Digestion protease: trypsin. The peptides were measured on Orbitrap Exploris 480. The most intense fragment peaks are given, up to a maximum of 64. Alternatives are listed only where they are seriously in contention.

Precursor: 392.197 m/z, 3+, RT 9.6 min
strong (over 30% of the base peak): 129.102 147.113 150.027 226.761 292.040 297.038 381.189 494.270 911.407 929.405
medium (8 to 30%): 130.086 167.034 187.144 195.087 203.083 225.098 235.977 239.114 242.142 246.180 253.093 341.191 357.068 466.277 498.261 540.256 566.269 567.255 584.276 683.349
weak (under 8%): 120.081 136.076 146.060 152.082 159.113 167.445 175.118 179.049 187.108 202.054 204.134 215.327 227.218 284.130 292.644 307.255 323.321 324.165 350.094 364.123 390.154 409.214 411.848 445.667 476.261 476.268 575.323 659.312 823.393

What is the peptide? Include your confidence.
HTLGMHHDVK
Conf.: 99%

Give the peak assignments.
  129.102 y1-18
  130.086 y1-17
  147.113 y1
  239.114 b2
  246.180 y2
  390.154 internal-HHD
  409.214 b4
  498.261 y4
  540.256 b5
  659.312 b6-18
  823.393 y7
  911.407 b8-18
  929.405 b8